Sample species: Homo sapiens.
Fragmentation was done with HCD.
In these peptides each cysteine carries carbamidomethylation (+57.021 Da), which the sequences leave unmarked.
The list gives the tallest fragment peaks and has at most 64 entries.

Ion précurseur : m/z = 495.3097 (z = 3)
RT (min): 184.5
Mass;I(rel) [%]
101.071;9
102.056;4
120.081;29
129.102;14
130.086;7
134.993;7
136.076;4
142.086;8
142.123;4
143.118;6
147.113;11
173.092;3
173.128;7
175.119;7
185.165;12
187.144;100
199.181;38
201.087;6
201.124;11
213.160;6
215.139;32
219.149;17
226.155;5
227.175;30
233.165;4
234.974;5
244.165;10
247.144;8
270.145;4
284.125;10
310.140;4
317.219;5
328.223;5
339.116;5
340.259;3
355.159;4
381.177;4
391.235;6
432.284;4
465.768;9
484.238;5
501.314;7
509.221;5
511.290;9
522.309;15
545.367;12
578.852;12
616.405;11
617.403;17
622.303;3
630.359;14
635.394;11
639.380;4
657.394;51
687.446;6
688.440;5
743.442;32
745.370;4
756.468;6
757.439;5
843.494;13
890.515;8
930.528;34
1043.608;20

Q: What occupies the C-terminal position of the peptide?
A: Lysine, K.

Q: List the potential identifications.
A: TLLLLSSVPKDGLK - 0.99

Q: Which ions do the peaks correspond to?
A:
  129.10 y1-H2O
  130.09 y1-NH3
  147.11 y1
  173.13 internal LS-CO
  187.14 a2
  199.18 internal LL-CO
  201.12 internal LS
  215.14 b2
  226.16 internal PK
  227.18 internal LL
  317.22 y3
  328.22 b3
  340.26 internal LLL
  465.77 y9²⁺
  511.29 internal PKDGL
  522.31 y10²⁺
  578.85 y11²⁺
  635.39 y12²⁺
  639.38 y6-H2O
  657.39 y6
  756.47 y7
  843.49 y8
  930.53 y9
  1043.61 y10

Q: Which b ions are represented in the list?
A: b2 and b3.

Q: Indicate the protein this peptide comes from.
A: Glucocorticoid receptor (NR3C1, P04150), residues 668 to 681.

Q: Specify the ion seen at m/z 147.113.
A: What appears at m/z 147.113 is y1, namely the last residue (K), charge 1+.

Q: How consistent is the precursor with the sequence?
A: The mass error is +3.5 ppm, as the calculated m/z is 495.3080.